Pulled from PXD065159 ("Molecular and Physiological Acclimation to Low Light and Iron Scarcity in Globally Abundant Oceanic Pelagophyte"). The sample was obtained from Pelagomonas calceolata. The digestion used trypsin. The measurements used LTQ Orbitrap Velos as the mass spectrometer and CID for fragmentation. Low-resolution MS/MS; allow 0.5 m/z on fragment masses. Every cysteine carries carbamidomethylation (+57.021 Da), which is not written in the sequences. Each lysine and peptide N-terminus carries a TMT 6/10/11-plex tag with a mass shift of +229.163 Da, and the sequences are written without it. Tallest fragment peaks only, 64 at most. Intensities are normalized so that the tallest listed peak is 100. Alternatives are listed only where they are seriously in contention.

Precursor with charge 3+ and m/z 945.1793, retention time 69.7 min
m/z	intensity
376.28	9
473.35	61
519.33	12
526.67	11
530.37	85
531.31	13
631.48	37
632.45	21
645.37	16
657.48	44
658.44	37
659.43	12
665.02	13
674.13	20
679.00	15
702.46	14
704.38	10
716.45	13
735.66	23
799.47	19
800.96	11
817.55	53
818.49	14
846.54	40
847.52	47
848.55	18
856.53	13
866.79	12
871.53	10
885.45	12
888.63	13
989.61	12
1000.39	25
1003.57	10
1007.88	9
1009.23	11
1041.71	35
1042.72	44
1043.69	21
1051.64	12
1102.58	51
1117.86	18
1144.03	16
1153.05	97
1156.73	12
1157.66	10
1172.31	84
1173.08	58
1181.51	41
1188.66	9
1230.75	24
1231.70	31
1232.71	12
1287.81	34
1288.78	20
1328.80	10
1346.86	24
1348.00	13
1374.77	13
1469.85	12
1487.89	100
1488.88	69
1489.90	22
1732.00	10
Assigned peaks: y1 (376.28) | y2 (473.35) | y3 (530.37) | y4 (631.48) | y5 (702.46) | y6 (817.55) | y7 (888.63) | y8 (989.61) | y11 (1346.86) | y11²⁺ (674.13) | b6 (871.53) | b9 (1188.66) | b10 (1287.81) | b11 (1374.77) | b12 (1487.89) | b14 (1732.00) | b14²⁺ (866.79) | b17²⁺ (1009.23) | b20²⁺ (1153.05) | y6-H2O (799.47) | y11-H2O (1328.80) | y11-H2O²⁺ (665.02) | b11-H2O²⁺ (679.00) | b12-H2O (1469.85) | b12-H2O²⁺ (735.66) | b21-H2O²⁺ (1172.31) | b21²⁺ or y21²⁺ (1181.51) | y3 iso1 (531.31) | y6 iso1 (818.49) | b10 iso1 (1288.78) | y11 iso1 (1348.00) | b12 iso1 (1488.88)
Call: ELDGLNTTDVSLPFITADATGPK (prob. 99%)
Calculated monoisotopic mass: 2832.5163 Da | Cleavages seen: 14 of 22 | Species: Pelagomonas calceolata | Order not shown by the fragments: E1-N6, T7-D9, P13-F14